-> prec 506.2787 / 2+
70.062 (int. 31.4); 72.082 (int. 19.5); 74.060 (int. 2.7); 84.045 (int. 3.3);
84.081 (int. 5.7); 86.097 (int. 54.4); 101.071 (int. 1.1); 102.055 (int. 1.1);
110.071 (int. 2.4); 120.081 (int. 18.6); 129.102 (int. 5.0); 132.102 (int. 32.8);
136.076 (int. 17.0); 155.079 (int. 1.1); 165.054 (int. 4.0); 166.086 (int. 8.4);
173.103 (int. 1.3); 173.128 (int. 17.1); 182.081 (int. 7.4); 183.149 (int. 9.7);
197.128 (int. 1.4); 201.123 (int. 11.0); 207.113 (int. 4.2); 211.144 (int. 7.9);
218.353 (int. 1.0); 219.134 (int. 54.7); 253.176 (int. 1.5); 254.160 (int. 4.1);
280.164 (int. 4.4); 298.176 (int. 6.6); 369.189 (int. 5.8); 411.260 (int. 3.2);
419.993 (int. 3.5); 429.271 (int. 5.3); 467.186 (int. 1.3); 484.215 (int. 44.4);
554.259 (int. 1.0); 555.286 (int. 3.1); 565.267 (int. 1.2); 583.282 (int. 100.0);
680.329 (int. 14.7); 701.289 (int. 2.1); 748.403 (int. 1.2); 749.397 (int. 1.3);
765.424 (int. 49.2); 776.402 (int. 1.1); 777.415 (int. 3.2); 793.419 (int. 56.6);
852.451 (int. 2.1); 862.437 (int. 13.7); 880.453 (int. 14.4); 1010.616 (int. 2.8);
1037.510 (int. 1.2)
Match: RPDDVPLSL
Probability correct: 0.99
Alternatives: -
PTMs: none
Elemental formula: C44H74N12O15
Matched intensity: 77%
Backbone bonds with an ion: 7 of 8
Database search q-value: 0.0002
Peak identities: 72.08 [immonium V], 86.10 [immonium L/I], 132.10 [y1], 183.15 [PL-28 internal], 197.13 [VP internal], 201.12 [y2-18], 211.14 [PL internal], 219.13 [y2], 254.16 [b2], 280.16 [PLS-18 internal], 298.18 [PLS internal], 369.19 [b3], 411.26 [y4-18], 429.27 [y4], 467.19 [b4-17], 484.22 [b4], 555.29 [a5], 565.27 [b5-18], 583.28 [b5], 680.33 [b6], 765.42 [a7], 793.42 [b7], 852.45 [a8], 862.44 [b8-18], 880.45 [b8]

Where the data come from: The sample was prepared from Homo sapiens. Sample conditions: extract: MHC class I immunoprecipitated peptides. Digestion: none; peptides measured without protease treatment. Acquisition was done on orbitrap.